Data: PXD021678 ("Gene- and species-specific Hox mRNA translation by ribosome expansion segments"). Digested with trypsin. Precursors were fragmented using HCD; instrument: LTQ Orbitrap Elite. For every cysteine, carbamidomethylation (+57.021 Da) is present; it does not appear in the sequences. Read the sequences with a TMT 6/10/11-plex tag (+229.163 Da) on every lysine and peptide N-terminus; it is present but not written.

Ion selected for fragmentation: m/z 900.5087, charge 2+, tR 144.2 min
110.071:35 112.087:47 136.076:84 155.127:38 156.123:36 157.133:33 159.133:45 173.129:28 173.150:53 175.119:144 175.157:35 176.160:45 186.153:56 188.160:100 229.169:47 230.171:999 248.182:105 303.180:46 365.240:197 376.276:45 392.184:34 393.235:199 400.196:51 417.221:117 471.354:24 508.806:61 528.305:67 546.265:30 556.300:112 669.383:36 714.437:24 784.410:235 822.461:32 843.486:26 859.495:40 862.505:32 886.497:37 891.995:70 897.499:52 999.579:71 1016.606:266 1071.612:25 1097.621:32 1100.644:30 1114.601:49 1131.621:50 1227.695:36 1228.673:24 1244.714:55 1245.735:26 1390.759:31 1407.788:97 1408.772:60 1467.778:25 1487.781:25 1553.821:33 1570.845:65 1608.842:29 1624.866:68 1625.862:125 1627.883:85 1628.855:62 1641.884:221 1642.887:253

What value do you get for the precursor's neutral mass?
1799.003 Da, obtained as 2 × (m/z − 1.00728).

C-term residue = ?
R (arginine).

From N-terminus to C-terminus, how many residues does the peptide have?
10 residues long.

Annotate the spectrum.
175.12 (y1) | 303.18 (y2) | 417.22 (y3) | 546.27 (y4) | 1016.61 (y6) | 508.81 (y6 2+) | 1131.62 (y7) | 1244.71 (y8) | 1407.79 (y9) | 393.24 (b1) | 556.30 (b2) | 669.38 (b3) | 784.41 (b4) | 897.50 (b5) | 400.20 (y3-NH3) | 886.50 (y5-NH3) | 999.58 (y6-NH3) | 1114.60 (y7-NH3) | 1227.70 (y8-NH3) | 1390.76 (y9-NH3) | 365.24 (a1) | 528.31 (a2) | 892.00 (precursor-NH3 2+) | 392.18 (int YLD) | 471.35 (int LK) | 714.44 (int LKEN) | 112.09 (R-NH3 immonium) | 136.08 (Y immonium) | 230.17 (whole tag)

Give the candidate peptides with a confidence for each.
YYLDLKENQR 99%

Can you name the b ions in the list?
b1, b2, b3, b4 and b5.

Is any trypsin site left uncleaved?
1 in total, after K6.

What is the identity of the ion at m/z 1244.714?
The peak at m/z 1244.714 belongs to y8, i.e. the last 8 residues (LDLKENQR), charge 1+.